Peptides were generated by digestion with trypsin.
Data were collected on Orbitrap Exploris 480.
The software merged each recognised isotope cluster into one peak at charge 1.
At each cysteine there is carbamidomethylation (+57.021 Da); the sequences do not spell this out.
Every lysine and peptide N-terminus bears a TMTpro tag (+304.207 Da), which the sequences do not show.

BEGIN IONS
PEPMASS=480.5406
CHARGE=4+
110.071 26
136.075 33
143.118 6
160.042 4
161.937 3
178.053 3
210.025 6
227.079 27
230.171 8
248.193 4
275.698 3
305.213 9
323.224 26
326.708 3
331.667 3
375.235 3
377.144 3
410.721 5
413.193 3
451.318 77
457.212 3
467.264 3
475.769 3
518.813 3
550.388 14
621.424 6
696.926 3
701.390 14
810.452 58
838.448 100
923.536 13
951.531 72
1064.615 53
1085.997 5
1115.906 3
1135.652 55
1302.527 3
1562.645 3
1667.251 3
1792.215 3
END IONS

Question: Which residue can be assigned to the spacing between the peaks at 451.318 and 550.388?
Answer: Spacing 99.070 -> valine (V), residue mass 99.068.

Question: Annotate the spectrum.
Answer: 110.071 (immonium H); 136.075 (immonium Y); 275.698 (y2^2); 305.213 (cleaved tag); 410.721 (b5-18^2); 451.318 (y1); 467.264 (b6-18^2); 550.388 (y2); 621.424 (y3); 701.390 (b4); 810.452 (a5); 838.448 (b5); 923.536 (a6); 951.531 (b6); 1064.615 (b7); 1135.652 (b8)

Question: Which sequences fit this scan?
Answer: HSTAHLLAYAVK - very high

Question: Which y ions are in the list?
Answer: y1, y2 and y3.